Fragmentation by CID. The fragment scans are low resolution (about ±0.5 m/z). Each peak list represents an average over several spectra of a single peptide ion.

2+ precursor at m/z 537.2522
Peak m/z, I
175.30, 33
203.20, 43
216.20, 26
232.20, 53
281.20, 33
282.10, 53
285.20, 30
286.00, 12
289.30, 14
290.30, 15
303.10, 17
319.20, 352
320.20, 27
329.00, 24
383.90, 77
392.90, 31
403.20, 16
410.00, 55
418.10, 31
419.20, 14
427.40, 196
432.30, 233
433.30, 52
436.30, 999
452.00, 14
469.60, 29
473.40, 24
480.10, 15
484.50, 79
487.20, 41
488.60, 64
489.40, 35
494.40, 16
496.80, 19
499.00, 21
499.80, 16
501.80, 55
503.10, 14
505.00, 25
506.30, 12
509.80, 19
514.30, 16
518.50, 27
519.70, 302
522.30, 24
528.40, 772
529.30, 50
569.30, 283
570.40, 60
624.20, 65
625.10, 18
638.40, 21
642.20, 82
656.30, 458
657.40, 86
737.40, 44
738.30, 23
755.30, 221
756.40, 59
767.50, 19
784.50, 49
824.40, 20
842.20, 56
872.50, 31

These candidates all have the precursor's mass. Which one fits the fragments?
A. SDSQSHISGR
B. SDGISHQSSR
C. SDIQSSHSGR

A, which is SDSQSHISGR. The matched b and y ions number 18 for A, 3 for B and 7 for C.

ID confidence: 99%
Marked peaks: 436.30 (y8²⁺); 528.40 (prec-H2O²⁺); 656.30 (y6); 319.20 (y3); 569.30 (y5); 432.30 (y4); 755.30 (b7); 427.40 (y8-H2O²⁺); 657.40 (y6 isotope); 642.20 (b6); 624.20 (b6-H2O); 570.40 (y5 isotope); 756.40 (b7 isotope); 232.20 (y2); 433.30 (y4 isotope); 784.50 (y7); 737.40 (b7-H2O); 203.20 (b2); 487.20 (b5-H2O); 418.10 (b4); 285.20 (y5²⁺); 638.40 (y6-H2O); 824.40 (b8-H2O); 625.10 (b6-H2O isotope)